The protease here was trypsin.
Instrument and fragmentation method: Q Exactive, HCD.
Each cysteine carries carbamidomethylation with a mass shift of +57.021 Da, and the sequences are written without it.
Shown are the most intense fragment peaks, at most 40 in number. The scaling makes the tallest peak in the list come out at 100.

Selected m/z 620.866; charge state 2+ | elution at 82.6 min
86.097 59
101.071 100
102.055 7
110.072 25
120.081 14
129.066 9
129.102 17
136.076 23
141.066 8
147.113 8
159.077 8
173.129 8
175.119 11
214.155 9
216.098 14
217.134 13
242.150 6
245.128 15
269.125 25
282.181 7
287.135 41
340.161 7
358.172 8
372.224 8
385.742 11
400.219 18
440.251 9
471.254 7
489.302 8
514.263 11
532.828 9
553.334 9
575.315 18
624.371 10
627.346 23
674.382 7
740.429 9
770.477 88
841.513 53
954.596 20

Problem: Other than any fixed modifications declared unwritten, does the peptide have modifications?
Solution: No, there is none to report.

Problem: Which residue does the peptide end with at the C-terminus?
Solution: Lysine, i.e. K.

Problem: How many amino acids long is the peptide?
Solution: 13 residues long.

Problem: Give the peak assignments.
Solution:
imm. L/I	86.097
imm. Q	101.071
y1-H2O	129.102
b2-H2O	141.066
y1	147.113
b2	159.077
int. QI-CO	214.155
int. SQ	216.098
int. QI	242.150
b3-H2O	269.125
int. IAP	282.181
b3	287.135
a4	372.224
y8 2+	385.742
b4	400.219
int. PALSA	440.251
b5	471.254
y5	489.302
y11-H2O 2+	532.828
int. PALSAL	553.334
y8	770.477
y9	841.513
y10	954.596

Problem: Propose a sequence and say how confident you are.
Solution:
1. ASQIAPALSALAK [99%]

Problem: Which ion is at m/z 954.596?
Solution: At m/z 954.596: y10, corresponding to the last 10 residues (IAPALSALAK), charge 1+.

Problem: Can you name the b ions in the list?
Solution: b2, b3, b4 and b5.

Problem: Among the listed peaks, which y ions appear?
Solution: y1, y5, y8, y9 and y10.

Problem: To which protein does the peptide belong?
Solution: Uncharacterized protein (NEMVEDRAFT_v1g204606, A7RZU7), residues 37 to 49.